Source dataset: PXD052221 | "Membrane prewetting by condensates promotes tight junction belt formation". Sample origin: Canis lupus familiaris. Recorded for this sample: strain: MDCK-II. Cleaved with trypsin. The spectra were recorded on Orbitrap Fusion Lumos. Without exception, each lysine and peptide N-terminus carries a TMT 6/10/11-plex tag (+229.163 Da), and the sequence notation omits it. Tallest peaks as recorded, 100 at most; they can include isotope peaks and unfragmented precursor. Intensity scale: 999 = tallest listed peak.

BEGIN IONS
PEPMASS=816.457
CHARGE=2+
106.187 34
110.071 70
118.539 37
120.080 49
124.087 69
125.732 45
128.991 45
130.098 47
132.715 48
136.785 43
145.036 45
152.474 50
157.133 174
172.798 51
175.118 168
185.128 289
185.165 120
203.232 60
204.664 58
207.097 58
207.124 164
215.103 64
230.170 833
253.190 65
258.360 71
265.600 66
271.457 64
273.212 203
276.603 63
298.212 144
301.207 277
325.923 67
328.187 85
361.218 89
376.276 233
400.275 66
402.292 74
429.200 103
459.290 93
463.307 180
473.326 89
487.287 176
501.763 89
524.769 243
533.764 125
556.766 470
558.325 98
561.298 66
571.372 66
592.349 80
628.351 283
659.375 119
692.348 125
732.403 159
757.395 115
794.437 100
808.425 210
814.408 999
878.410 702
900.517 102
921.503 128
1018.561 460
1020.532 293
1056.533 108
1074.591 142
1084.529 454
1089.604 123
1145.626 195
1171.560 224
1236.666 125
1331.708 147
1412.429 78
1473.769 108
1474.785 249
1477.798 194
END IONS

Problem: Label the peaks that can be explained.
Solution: y1 = 175.118 | y7 = 732.403 | y10 = 1074.591 | y11 = 1145.626 | y12 = 1331.708 | b1 = 301.207 | b2 = 487.287 | b3 = 558.325 | b4 = 659.375 | b6 = 900.517 | a1 = 273.212 | a2 = 459.290 | tag ion = 230.170

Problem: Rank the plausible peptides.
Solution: AWATLQGTGTQLR
Confidence: high

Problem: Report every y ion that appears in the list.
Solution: y1, y7, y10, y11 and y12.

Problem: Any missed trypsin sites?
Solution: Zero.

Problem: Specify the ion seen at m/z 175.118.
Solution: It is y1 at m/z 175.118: the last residue (R), charge 1+.